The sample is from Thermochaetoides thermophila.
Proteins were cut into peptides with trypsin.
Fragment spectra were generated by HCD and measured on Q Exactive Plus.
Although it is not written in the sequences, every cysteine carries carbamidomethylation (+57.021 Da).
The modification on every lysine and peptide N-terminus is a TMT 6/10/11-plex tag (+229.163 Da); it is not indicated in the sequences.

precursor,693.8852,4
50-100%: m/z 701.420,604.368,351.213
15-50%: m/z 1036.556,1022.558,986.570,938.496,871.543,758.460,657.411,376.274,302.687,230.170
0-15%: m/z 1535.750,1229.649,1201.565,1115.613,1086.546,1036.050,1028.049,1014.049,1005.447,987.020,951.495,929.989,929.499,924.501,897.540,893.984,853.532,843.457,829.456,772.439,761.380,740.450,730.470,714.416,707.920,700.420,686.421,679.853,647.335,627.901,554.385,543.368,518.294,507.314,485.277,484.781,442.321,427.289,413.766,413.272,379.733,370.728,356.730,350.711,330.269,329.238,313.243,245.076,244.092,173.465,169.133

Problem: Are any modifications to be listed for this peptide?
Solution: No, none to report.

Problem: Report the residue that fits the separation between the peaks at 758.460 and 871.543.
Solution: Difference 113.083, in line with leucine or isoleucine (L/I) (residue mass 113.084).

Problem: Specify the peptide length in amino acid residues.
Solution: 18 amino acid residues.

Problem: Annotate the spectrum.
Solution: y1 = 376.274, y2 = 507.314, y3 = 604.368, y3++ = 302.687, y4 = 701.420, y4++ = 351.213, y6 = 897.540, y7++ = 627.901, y8++ = 707.920, y9++ = 772.439, y10++ = 829.456, y11++ = 893.984, y12++ = 951.495, b1 = 329.238, b2 = 442.321, b3 = 543.368, b4 = 657.411, b5 = 758.460, b6 = 871.543, b7 = 986.570, b8 = 1115.613, b9 = 1229.649, b12++ = 938.496, b13++ = 987.020, b14++ = 1036.556, b5-H2O = 740.450, b6-H2O = 853.532, b12-NH3++ = 929.989, b14-NH3++ = 1028.049, int(EN) = 244.092, int(DE) = 245.076, int(CK) = 518.294, int(KPV) = 554.385, int(ECK) = 647.335, int(CKPV) = 714.416, int(NECK) = 761.380, whole tag = 230.170

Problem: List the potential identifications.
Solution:
#1 VITNTLDENECKPVPPMK (firm, 99%)

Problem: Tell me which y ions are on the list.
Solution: y1, y2, y3, y4, y6, y7, y8, y9, y10, y11 and y12.

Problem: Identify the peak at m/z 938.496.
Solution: m/z 938.496 represents b12++, namely the first 12 residues (VITNTLDENECK), charge 2+.